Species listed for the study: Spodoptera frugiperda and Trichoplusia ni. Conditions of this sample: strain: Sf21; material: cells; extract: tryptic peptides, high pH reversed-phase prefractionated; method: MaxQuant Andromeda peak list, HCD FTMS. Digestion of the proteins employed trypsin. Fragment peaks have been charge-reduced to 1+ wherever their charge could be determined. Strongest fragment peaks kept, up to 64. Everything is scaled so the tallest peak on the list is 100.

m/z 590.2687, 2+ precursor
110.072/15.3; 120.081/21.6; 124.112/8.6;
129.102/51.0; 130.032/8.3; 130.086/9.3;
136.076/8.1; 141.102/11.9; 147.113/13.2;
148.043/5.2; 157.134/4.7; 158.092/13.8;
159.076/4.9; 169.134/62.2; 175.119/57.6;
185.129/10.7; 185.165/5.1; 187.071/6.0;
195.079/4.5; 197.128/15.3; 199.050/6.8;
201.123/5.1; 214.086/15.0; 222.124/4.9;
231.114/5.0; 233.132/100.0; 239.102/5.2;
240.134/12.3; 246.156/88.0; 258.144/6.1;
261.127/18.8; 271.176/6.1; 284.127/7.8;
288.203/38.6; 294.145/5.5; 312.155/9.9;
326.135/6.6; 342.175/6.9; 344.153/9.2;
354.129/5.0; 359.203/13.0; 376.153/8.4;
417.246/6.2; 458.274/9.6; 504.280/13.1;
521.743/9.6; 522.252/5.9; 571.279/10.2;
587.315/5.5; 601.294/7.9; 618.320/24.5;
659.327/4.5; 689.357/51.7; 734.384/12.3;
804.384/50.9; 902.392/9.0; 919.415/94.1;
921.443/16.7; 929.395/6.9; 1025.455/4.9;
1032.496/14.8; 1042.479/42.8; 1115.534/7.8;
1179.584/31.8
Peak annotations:
y1 +R	175.119
y2 +I	288.203
y3 +E	417.246
y4 +S	504.280
y5 +N	618.320
y6 +A	689.357
y7 +D	804.384
y8 +D	919.415
y9 +L	1032.496
b2 +M[+15.9949]L	261.127
b3 +D	376.153
y1-NH3	158.092
y2-NH3	271.176
y5-NH3	601.294
y8-NH3	902.392
b2-CH4SO	197.128
b3-CH4SO	312.155
a2	233.132
internal DA-CO	159.076
internal DA	187.071
Best candidate: M[+15.9949]LDDANSEIR
Reliability: near certain, 99%
Formula: C46H78N14O20S
Theoretical neutral mass: 1178.5238 Da
Mass error: -0.8 ppm
Share of listed intensity explained: 47%
Bond coverage: 9 of 9
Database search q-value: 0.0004